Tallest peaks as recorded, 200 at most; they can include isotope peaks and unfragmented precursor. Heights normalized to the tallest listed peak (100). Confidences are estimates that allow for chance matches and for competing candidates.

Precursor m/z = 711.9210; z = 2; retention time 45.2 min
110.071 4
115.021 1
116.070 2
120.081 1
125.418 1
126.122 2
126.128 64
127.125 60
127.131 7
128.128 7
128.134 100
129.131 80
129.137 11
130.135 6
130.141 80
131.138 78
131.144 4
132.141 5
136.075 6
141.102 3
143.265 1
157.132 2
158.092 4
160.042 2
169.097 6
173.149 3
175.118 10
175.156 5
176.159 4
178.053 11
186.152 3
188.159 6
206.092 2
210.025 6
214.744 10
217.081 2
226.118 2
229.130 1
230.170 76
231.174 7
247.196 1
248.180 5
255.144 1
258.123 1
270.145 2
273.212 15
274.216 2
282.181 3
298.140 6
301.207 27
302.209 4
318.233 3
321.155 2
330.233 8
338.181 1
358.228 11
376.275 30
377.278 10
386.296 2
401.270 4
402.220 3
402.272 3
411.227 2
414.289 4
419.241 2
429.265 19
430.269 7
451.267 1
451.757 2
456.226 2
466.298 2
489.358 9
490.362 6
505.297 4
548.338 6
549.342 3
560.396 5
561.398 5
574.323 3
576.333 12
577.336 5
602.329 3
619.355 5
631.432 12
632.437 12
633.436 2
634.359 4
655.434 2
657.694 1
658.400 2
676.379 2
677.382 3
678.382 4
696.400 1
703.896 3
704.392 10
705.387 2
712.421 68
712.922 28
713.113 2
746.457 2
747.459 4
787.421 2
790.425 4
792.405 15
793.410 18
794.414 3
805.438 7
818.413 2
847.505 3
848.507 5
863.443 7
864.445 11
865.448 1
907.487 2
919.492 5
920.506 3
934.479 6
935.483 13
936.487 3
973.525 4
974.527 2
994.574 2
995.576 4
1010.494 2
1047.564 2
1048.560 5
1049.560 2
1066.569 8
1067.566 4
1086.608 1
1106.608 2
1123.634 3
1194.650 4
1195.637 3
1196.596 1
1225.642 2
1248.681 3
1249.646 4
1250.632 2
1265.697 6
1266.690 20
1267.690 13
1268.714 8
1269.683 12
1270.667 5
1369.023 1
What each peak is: 376.275 = y1 +K(+229.16); 489.358 = y2 +I; 560.396 = y3 +A; 631.432 = y4 +A; 746.457 = y5 +D; 847.505 = y6 +T; 994.574 = y7 +F; 301.207 = b1 +(+229.16)-A; 429.265 = b2 +Q; 576.333 = b3 +F; 677.382 = b4 +T; 792.405 = b5 +D; 863.443 = b6 +A; 934.479 = b7 +A; 1047.564 = b8 +I; 273.212 = a1; 401.270 = a2; 548.338 = a3; 120.081 = F immonium; 230.170 = tag ion; 126.122 = reporter; 126.128 = reporter; 127.125 = reporter; 127.131 = reporter; 128.128 = reporter; 128.134 = reporter; 129.131 = reporter; 129.137 = reporter; 130.135 = reporter; 130.141 = reporter; 131.138 = reporter; 131.144 = reporter; 132.141 = reporter M+1; 231.174 = tag ion M+1; 274.216 = a1 M+1; 302.209 = b1 M+1; 377.278 = y1 M+1; 430.269 = b2 M+1; 490.362 = y2 M+1; 549.342 = a3 M+1; 577.336 = b3 M+1
Assignment: (+229.16)-AQFTDAAIK(+229.16)
Est. probability: 99%
Competing matches: none found
Calculated mass: 1421.8284 Da
Matched intensity: 60%
Order not shown by the fragments: none

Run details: Protease for the digest: trypsin.